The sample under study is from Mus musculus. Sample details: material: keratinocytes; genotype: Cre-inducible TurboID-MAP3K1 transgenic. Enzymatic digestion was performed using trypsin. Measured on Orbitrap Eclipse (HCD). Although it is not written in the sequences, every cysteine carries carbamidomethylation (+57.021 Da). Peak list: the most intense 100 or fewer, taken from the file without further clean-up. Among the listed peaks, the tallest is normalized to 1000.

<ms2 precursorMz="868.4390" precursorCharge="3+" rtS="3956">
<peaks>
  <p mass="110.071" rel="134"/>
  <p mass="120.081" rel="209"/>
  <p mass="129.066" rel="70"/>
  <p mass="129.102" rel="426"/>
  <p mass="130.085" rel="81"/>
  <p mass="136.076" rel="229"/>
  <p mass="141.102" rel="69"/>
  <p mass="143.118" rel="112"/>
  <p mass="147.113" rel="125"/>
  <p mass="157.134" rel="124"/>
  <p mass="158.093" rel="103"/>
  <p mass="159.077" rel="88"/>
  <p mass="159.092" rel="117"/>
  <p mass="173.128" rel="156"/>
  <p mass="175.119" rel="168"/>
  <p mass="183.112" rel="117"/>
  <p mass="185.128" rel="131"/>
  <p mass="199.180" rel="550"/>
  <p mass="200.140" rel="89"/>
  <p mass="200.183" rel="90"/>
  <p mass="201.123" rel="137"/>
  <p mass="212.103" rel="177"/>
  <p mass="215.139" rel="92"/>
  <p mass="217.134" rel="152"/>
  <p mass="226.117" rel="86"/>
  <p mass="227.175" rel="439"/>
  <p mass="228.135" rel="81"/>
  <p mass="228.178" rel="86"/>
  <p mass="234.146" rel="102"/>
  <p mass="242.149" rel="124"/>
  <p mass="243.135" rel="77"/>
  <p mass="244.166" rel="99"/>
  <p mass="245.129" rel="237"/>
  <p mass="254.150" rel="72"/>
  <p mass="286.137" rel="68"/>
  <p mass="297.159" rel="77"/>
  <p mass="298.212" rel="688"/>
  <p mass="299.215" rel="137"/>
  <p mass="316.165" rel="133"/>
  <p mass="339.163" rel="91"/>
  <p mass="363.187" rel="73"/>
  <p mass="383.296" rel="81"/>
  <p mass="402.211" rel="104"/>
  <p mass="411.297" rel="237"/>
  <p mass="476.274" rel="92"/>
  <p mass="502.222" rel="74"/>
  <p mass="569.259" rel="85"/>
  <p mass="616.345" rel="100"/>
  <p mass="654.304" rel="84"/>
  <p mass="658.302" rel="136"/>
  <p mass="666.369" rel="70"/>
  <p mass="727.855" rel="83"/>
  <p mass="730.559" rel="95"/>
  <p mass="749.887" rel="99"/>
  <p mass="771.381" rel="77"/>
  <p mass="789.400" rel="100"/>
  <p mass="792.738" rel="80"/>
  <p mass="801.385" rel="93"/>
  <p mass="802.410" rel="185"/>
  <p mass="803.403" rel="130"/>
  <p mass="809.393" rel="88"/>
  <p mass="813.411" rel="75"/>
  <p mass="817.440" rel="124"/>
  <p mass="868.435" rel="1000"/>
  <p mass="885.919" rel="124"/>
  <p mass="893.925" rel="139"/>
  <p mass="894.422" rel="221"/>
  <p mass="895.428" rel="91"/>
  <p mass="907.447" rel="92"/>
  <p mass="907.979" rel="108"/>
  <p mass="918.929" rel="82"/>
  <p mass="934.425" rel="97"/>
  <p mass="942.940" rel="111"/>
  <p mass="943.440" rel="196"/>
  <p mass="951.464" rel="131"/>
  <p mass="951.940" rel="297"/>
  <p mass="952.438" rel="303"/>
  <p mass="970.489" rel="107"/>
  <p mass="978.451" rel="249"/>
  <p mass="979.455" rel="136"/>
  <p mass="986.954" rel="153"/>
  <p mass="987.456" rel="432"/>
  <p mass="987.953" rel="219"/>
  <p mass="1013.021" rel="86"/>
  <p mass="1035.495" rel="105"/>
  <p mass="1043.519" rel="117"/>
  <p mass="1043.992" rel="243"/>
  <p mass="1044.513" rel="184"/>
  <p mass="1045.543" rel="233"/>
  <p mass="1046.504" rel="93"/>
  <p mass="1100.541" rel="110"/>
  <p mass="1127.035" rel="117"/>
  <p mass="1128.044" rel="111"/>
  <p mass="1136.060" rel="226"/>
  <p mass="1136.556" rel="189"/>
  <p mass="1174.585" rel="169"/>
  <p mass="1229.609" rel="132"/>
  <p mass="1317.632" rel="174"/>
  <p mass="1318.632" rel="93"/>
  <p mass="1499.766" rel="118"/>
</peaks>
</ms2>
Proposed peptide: VTTDTGTIPFAPN[Deamidated]LEDINNILESK 0.85; none of these 0.15
Modified residues: deamidation on N13
Calculated mass: 2602.3014 Da
Mass error: -2.4 ppm
Protein's organism: Mus musculus
Residues whose order the peaks leave open: V1-T2, T3-T5, G6-I8, P9-A11, P12-L14, D16-I17, N18-I20
Assigned peaks: y1 (147.113), y2 (234.146), y3 (363.187), y4 (476.274), y7 (817.440), y9 (1045.543), y10 (1174.585), y13 (1499.766), y16++ (907.979), y19++ (1043.519), b2 (201.123), b8 (789.400), y1-H2O (129.102), y1-NH3 (130.085), b2-H2O (183.112), b7-H2O (658.302), b8-H2O (771.381), a2 (173.128), immonium F (120.081)